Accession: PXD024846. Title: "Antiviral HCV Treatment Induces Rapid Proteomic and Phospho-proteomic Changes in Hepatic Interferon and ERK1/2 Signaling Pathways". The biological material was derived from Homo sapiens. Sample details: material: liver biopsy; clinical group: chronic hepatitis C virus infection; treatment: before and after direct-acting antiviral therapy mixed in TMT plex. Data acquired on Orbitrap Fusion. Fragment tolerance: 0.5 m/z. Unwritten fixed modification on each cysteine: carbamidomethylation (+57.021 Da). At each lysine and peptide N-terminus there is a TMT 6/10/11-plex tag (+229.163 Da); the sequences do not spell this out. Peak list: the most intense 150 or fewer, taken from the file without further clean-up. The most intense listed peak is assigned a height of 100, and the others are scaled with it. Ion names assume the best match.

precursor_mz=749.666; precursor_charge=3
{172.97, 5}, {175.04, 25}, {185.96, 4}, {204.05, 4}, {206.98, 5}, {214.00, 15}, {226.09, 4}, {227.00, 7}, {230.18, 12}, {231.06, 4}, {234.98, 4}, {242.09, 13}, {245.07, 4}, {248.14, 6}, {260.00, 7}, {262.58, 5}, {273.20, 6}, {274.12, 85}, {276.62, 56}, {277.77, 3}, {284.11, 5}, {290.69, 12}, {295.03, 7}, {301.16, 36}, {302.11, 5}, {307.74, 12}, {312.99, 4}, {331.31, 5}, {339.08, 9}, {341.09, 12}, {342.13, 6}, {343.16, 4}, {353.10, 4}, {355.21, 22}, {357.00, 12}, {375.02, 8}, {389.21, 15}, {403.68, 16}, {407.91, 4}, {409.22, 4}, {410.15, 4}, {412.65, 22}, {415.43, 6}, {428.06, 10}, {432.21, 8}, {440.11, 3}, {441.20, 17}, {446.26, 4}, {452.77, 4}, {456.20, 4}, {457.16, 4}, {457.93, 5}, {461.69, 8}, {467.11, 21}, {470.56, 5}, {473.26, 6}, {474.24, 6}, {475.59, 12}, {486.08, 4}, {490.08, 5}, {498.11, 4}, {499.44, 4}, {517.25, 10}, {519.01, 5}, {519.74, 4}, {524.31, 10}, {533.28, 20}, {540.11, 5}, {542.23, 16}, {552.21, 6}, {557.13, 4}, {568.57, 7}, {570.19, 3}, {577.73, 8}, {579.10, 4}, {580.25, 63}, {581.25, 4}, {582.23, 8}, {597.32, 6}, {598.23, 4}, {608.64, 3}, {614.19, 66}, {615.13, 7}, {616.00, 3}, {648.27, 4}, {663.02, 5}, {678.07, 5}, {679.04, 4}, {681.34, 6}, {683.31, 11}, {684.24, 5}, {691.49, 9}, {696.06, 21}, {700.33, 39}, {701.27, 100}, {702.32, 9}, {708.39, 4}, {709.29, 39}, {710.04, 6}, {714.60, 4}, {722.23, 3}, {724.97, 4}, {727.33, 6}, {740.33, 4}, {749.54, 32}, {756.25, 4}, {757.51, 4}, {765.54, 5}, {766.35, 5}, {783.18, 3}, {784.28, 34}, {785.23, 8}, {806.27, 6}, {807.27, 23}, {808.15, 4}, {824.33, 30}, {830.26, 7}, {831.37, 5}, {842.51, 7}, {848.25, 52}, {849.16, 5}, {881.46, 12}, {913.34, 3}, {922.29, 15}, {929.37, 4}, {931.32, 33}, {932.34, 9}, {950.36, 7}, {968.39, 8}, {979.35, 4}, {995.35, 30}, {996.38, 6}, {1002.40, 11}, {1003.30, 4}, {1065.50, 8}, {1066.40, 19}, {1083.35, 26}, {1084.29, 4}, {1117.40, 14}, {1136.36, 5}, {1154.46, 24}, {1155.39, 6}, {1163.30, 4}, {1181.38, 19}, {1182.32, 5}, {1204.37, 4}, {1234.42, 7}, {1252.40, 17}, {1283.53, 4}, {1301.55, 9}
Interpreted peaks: 175.04: y1; 274.12: y2; 301.16: b1; 307.74: y5++; 389.21: y3; 467.11: b3-H3PO4; 517.25: y4; 542.23: b9-H3PO4++; 577.73: b10-H3PO4++; 580.25: b4-H3PO4; 581.25: b4-H3PO4 iso1; 614.19: y5; 615.13: y5 iso1; 683.31: y6-H2O; 700.33: b11++; 701.27: y6; 702.32: y6 iso1; 709.29: b5-H3PO4; 807.27: b5; 808.15: b5 iso1; 824.33: b6-H3PO4; 830.26: y7-H2O; 848.25: y7; 849.16: y7 iso1; 922.29: b6; 968.39: b8-H3PO4; 979.35: b7; 995.35: y8; 996.38: y8 iso1; 1066.40: b8 or y9; 1083.35: b9-H3PO4; 1084.29: b9-H3PO4 iso1; 1154.46: b10-H3PO4; 1155.39: b10-H3PO4 iso1; 1181.38: y10 or b9; 1252.40: b10; 1301.55: b11-H3PO4
Putative IDs:
1. APS(+79.97)LEDGSDAFM(+15.99)SPQDVR (0.99)
Mods: phosphorylation on S3 and oxidation on M12
Explained intensity: 50%
Bonds covered: 12 of 17
Organism: Homo sapiens
Precursor neutral mass: 2245.976 Da